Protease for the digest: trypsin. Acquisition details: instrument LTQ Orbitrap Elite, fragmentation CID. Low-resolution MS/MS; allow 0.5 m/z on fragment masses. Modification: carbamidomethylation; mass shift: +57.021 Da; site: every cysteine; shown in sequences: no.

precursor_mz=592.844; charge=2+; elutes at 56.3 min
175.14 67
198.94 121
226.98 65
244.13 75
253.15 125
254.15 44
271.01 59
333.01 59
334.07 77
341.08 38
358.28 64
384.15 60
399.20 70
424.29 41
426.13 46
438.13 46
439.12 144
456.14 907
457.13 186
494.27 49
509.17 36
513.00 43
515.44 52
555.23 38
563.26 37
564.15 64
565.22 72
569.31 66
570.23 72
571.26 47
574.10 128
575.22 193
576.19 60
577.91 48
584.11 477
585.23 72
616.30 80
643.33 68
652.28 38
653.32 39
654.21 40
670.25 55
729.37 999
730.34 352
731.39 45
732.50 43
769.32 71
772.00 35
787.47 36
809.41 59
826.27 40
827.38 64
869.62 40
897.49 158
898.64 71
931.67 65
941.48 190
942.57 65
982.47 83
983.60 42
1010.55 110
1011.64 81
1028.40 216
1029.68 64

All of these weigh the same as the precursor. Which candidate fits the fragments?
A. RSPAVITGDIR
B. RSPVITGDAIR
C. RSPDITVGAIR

Pick C, RSPDITVGAIR.

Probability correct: 0.99
Peaks accounted for:
175.14 y1
226.98 b2-NH3
244.13 b2
341.08 b3
399.20 y4-NH3
438.13 b4-H2O
439.12 b4-NH3
456.14 b4
457.13 b4 M+1
569.31 b5
584.11 precursor-H2O^2+
616.30 y6
652.28 b6-H2O
653.32 b6-NH3
670.25 b6
729.37 y7
730.34 y7 M+1
769.32 b7
809.41 b8-NH3
826.27 b8
827.38 y8-NH3
897.49 b9
898.64 b9 M+1
941.48 y9
942.57 y9 M+1
982.47 a10
1010.55 b10
1011.64 b10 M+1
1028.40 y10